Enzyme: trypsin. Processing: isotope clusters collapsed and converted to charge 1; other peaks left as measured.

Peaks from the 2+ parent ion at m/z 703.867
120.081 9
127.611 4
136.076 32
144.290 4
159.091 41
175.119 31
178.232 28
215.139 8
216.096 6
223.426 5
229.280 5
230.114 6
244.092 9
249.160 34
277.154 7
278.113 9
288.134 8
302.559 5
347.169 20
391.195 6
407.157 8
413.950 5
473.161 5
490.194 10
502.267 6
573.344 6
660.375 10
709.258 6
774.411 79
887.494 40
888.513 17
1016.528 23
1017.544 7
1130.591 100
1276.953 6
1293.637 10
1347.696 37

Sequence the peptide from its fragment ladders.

The precursor at m/z 703.867, charge 2+, has a neutral mass of 1405.719 Da.

y ladder as read from the C-terminus, with water plus a proton (19.018) as the base:
y1 175.119: +156.101 = R
y3 347.169: +172.050 = a mass that would fit D + G
y5 573.344: +226.175 = possibly L/I + L/I
y6 660.375: +87.031 = S
y7 774.411: +114.036 = N
y8 887.494: +113.083 = L/I
y9 1016.528: +129.034 = E
y10 1130.591: +114.063 = N
y11 1293.637: +163.046 = Y
What is left from the last y ion to MH+: 113.09 = L/I

Take a proton (1.007) as the start and read the b series from the N-terminus:
b2 277.154: +276.147 = a mass that would fit L/I + Y
b3 391.195: +114.041 = N

Partial sequence: LYNELNS<226.175><172.050>R. Read L as L or I.

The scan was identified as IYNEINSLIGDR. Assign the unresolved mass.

- LI: calculated 226.168, observed 226.175
- GD: calculated 172.048, observed 172.050
Calculated mass 1405.720 Da; observed 1405.719 Da.

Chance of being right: 99%
Labelled peaks:
136.076	Imm-Y
175.119	y1+
216.096	internal NE-CO
244.092	internal NE
249.160	a2+
277.154	b2+
278.113	internal YN
347.169	y3+
391.195	b3+
407.157	internal YNE
573.344	y5+
660.375	y6+
774.411	y7+
887.494	y8+
1016.528	y9+
1130.591	y10+
1293.637	y11+